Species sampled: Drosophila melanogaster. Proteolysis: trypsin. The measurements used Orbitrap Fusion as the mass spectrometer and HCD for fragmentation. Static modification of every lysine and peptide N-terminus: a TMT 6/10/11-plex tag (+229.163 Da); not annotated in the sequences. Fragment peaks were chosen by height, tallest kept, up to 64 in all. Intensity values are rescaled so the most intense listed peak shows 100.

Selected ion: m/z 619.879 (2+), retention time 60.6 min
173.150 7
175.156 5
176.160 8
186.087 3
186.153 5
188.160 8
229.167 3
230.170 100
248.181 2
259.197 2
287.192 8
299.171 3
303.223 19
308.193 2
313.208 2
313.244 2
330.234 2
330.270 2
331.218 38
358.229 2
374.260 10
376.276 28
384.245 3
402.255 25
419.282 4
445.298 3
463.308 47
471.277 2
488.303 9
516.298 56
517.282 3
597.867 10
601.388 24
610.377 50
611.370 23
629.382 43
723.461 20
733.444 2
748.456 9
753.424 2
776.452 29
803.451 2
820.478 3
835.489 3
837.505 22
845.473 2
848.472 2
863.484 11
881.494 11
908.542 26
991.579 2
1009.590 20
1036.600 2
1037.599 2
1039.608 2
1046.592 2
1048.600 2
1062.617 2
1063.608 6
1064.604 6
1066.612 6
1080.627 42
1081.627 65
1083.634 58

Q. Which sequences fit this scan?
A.
* TANLFSK (high, 99%)

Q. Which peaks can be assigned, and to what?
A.
- internal AN, 186.087
- tag ion, 230.170
- internal ANL, 299.171
- a1+, 303.223
- b1+, 331.218
- a2+, 374.260
- y1+, 376.276
- b2-H2O+, 384.245
- b2+, 402.255
- y2-H2O+, 445.298
- y2+, 463.308
- a3+, 488.303
- b3+, 516.298
- a4+, 601.388
- y3+, 610.377
- parent-NH3++, 611.370
- b4+, 629.382
- y4+, 723.461
- a5+, 748.456
- b5+, 776.452
- y5-NH3+, 820.478
- a6+, 835.489
- y5+, 837.505
- b6-H2O+, 845.473
- b6+, 863.484
- y6+, 908.542

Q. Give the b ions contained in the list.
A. b1, b2, b3, b4, b5 and b6.